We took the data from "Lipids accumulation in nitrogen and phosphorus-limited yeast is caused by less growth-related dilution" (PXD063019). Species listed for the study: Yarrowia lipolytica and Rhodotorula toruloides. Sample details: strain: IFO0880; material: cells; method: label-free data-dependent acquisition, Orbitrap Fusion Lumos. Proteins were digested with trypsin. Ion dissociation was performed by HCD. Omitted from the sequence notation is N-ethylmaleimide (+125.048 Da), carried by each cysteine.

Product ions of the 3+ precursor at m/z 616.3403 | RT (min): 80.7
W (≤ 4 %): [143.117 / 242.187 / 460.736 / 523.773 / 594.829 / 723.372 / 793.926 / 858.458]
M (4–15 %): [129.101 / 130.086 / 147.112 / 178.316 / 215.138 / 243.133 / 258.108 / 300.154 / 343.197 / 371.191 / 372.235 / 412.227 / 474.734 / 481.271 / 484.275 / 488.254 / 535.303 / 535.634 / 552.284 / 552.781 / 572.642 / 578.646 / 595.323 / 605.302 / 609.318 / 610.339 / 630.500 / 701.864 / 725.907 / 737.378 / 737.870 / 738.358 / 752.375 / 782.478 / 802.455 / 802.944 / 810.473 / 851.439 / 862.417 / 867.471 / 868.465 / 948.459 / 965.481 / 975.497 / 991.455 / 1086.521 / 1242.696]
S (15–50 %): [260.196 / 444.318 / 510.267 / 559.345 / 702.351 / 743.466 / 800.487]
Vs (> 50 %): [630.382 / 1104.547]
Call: LEGPHAFVN[-17.0265]VGLADAILK
Reliability: likely, 75%
Measured neutral mass: 1845.999 Da
Assignments: 129.101 (y1-H2O), 130.086 (y1-NH3), 147.112 (y1), 215.138 (a2), 242.187 (y2-H2O), 243.133 (b2), 258.108 (int. ADA), 260.196 (y2), 300.154 (b3), 371.191 (int. LADA), 372.235 (y7 2+), 444.318 (y4), 474.734 (b9 2+), 535.634 (y16 3+), 552.781 (b11 2+), 559.345 (y5), 578.646 (y17 3+), 605.302 (b6), 609.318 (b12 2+), 610.339 (precursor-H2O 3+), 630.382 (y6), 702.351 (b14 2+), 725.907 (y14 2+), 737.870 (b15 2+), 743.466 (y7), 752.375 (b7), 782.478 (y8-H2O), 800.487 (y8), 802.944 (y16 2+), 851.439 (b8), 858.458 (y17-H2O 2+), 867.471 (y17 2+), 948.459 (b9), 1104.547 (b11), 1242.696 (y12)